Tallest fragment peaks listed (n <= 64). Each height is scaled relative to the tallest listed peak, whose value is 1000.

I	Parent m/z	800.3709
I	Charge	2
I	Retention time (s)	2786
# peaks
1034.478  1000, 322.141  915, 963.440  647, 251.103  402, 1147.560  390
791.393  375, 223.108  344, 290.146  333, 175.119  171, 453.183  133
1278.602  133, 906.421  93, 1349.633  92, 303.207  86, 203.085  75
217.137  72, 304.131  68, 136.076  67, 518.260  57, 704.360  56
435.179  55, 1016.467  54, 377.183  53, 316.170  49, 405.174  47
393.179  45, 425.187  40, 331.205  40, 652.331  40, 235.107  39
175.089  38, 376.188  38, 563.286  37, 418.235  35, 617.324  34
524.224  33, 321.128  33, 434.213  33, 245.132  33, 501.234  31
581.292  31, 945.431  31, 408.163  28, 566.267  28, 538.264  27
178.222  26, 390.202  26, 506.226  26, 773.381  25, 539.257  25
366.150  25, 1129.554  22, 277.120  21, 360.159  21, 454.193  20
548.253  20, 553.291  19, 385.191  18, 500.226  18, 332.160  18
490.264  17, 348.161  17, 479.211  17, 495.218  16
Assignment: SYAMIAGDSSVLDDR (0.99)
Modified residues: none
Elemental formula: C66H106N18O26S
Calculated monoisotopic mass: 1598.7246 Da
Mass error: +1.6 ppm
Matched intensity: 87%
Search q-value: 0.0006
Precursor neutral mass: 1598.727 Da
Order not fixed by the main ion series: S1-Y2
Fragment assignments:
| m/z | ion |
|---|---|
| 175.12 | y1 |
| 290.15 | y2 |
| 405.17 | y3 |
| 518.26 | y4 |
| 617.32 | y5 |
| 704.36 | y6 |
| 791.39 | y7 |
| 906.42 | y8 |
| 963.44 | y9 |
| 1034.48 | y10 |
| 1147.56 | y11 |
| 1278.60 | y12 |
| 1349.63 | y13 |
| 251.10 | b2 |
| 322.14 | b3 |
| 453.18 | b4 |
| 566.27 | b5 |
| 501.23 | y4-NH3 |
| 773.38 | y7-H2O |
| 945.43 | y9-H2O |
| 1016.47 | y10-H2O |
| 1129.55 | y11-H2O |
| 304.13 | b3-H2O |
| 548.25 | b5-H2O |
| 223.11 | a2 |
| 425.19 | a4 |
| 175.09 | internal AM-CO |
| 203.09 | internal AM |
| 217.14 | internal MI-CO |
| 235.11 | internal YA |
| 245.13 | internal MI |
| 316.17 | internal AMI |
| 366.15 | internal YAM |
| 136.08 | imm Y |

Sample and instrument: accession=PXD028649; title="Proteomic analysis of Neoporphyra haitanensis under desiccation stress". This sample is of Pyropia haitanensis origin. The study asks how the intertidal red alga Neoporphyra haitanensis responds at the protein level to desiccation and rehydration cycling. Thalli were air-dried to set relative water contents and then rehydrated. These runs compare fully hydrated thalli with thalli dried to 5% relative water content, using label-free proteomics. Sample details: material: thalli; treatment: desiccation to 5% relative water content. The protein sample was treated with trypsin for digestion. Note that the data were acquired on Orbitrap Fusion Lumos with HCD fragmentation.